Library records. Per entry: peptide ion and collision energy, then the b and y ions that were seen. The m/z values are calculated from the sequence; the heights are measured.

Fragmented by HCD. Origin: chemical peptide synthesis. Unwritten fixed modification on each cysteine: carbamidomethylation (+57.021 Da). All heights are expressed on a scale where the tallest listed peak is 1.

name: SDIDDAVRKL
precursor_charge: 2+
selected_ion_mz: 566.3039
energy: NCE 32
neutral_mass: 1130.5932
moz: [132.102,203.066,260.197,293.705,316.150,351.219,408.732,416.298,431.177,465.274,500.757,515.366,522.788,546.204,586.404,617.241,701.430,816.457,872.411,929.541,1000.506,1044.568]
int: [0.01,0.30,0.05,0.01,0.09,0.06,0.16,0.14,0.08,0.51,0.03,0.15,0.13,0.03,0.30,0.03,0.46,1.00,0.04,0.22,0.02,0.02]
ion: ["y1","b2","y2","y5^2","b3","y6^2","y7^2","y3","b4","y8^2","b9^2","y4","y9^2","b5","y5","b6","y6","y7","b8","y8","b9","y9"]

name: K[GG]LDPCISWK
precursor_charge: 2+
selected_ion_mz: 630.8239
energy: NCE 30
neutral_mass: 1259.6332
moz: [147.113,333.192,356.229,420.224,464.731,471.256,533.308,693.339,728.340,790.392,841.424,905.419,928.456,1018.503,1114.535]
int: [0.14,0.15,0.20,0.34,0.01,0.41,0.06,0.05,0.04,1.00,0.08,0.65,0.06,0.16,0.02]
ion: ["y1","y2","b2","y3","b7^2","b3","y4","y5","b5","y6","b6","y7","b7","y8","b8"]

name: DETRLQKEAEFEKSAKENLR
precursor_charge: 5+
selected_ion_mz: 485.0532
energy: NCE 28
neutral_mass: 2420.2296
moz: [175.119,245.077,330.195,402.246,407.891,409.230,436.235,473.277,474.584,502.226,517.599,531.289,537.799,560.297,588.292,600.796,611.333,615.310,675.854,711.373,743.368,775.894,817.453]
int: [0.33,0.67,0.17,0.33,0.50,1.00,0.33,1.00,0.33,0.17,0.50,0.50,0.33,0.83,0.17,0.17,0.67,0.17,0.33,0.67,0.50,0.33,0.17]
ion: ["y1","b2","y5^2","y3","y10^3","y7^2","b7^2","y8^2","y12^3","b4","y13^3","y4","y9^2","y14^3","b15^3","b10^2","y10^2","b5","y11^2","y12^2","b6","y13^2","y7"]

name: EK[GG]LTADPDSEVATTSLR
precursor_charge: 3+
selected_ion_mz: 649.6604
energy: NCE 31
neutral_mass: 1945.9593
moz: [175.119,288.203,372.188,375.235,435.222,476.283,485.272,492.735,536.251,577.330,586.320,588.299,600.773,648.367,657.357,685.825,736.349,747.436,772.384,876.479,963.511,984.463,1071.495,1078.537,1200.538]
int: [0.05,0.02,0.08,0.08,0.01,0.16,0.08,0.02,0.04,0.48,0.03,0.06,0.04,1.00,0.06,0.01,0.05,0.36,0.29,0.09,0.11,0.07,0.05,0.03,0.13]
ion: ["y1","y2","b2","y3","b7^2","y4","b3","b8^2","b9^2","y5","b4","y11^2","b10^2","y6","b5","b12^2","b13^2","y7","b6","y8","y9","b8","b9","y10","b10"]

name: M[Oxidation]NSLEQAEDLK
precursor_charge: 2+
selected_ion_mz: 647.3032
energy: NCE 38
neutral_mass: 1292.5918
moz: [147.113,260.197,262.086,349.118,375.224,462.202,504.266,575.304,591.244,703.362,790.340,832.405,945.489,1032.521,1146.564]
int: [0.56,0.96,1.00,0.41,0.46,0.03,0.31,0.56,0.04,0.25,0.01,0.48,0.26,0.22,0.06]
ion: ["y1","y2","b2","b3","y3","b4","y4","y5","b5","y6","b7","y7","y8","y9","y10"]

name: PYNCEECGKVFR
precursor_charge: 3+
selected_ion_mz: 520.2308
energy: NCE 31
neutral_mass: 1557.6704
moz: [175.119,261.123,303.690,322.187,375.166,383.705,421.256,448.226,512.748,535.197,549.351,592.763,606.372,619.252,649.784,664.240,731.316,766.403,793.282,895.445,1024.488,1184.519]
int: [0.19,0.21,0.03,0.27,0.10,0.17,0.37,0.08,0.10,0.07,0.08,0.51,0.31,0.01,1.00,0.06,0.80,0.27,0.05,0.19,0.16,0.08]
ion: ["y1","b2","y5^2","y2","b3","y6^2","y3","y7^2","y8^2","b4","y4","y9^2","y5","b10^2","y10^2","b5","y11^2","y6","b6","y7","y8","y9"]

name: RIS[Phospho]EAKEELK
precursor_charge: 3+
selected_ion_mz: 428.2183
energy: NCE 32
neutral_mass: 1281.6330
moz: [147.113,260.197,270.192,323.692,359.211,389.239,447.708,512.229,518.282,566.233,637.271,646.377,717.414,765.365]
int: [0.80,0.81,0.41,0.23,0.92,0.14,0.03,0.03,1.00,0.04,0.08,0.28,0.06,0.02]
ion: ["y1","y2","b2","y5^2","y6^2","y3","b7^2","b8^2","y4","b4","b5","y5","y6","b6"]

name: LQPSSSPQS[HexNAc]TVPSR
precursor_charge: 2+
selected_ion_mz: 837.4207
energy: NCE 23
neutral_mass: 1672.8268
moz: [242.150,359.204,458.272,600.299,716.849,780.879,1074.543,1161.575,1248.607,1432.691]
int: [0.32,0.08,0.01,0.02,1.00,0.01,0.05,0.02,0.02,0.22]
ion: ["b2","y3","y4","b6","y12^2","y13^2","y8","y9","y10","y12"]

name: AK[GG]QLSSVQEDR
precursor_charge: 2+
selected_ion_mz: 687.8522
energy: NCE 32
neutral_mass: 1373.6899
moz: [175.119,290.146,314.182,419.188,442.241,547.247,555.325,642.357,646.315,652.334,733.348,820.380,828.457,933.464,1061.522,1200.585]
int: [0.13,0.08,0.19,0.07,0.18,0.13,0.07,0.03,0.08,0.09,0.25,0.71,0.01,0.64,1.00,0.01]
ion: ["y1","y2","b2","y3","b3","y4","b4","b5","y5","y10^2","y6","y7","b7","y8","y9","b10"]

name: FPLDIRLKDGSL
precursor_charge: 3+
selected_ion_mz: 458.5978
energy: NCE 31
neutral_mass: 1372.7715
moz: [132.102,219.134,245.128,358.213,394.735,451.277,473.239,508.790,519.277,565.332,613.859,632.361,788.462,855.509,901.547,1016.573,1129.658]
int: [0.10,0.06,0.05,0.01,0.10,0.78,0.09,0.25,0.03,0.53,1.00,0.02,0.05,0.01,0.09,0.15,0.05]
ion: ["y1","y2","b2","b3","y7^2","y8^2","b4","y9^2","y5","y10^2","y11^2","y6","y7","b7","y8","y9","y10"]

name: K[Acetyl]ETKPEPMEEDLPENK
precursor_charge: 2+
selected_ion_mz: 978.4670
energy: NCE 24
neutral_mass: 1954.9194
moz: [261.156,487.251,529.298,600.335,755.393,844.405,1112.529,1201.541,1356.599,1427.636,1469.683,1695.778]
int: [0.20,0.92,0.66,0.53,0.21,0.07,0.06,0.32,0.37,1.00,0.65,0.06]
ion: ["y2","y4","b4","y5","b6","y7","b9","y10","b11","y12","b12","b14"]

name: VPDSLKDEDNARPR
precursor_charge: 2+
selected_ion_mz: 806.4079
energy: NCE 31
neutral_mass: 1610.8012
moz: [272.172,613.353,650.834,708.347,728.380,755.393,756.874,857.422,972.449,999.463]
int: [0.20,0.30,1.00,0.30,0.10,0.20,0.40,0.30,0.10,0.20]
ion: ["y2","y5","y11^2","y12^2","y6","b7","y13^2","y7","y8","b9"]

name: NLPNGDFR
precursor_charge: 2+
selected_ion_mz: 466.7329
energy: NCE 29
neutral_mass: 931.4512
moz: [175.119,228.134,322.187,325.187,353.169,409.711,494.236,608.279,705.331]
int: [0.03,0.11,0.26,0.01,0.43,0.01,0.06,0.16,1.00]
ion: ["y1","b2","y2","b3","y6^2","y7^2","y4","y5","y6"]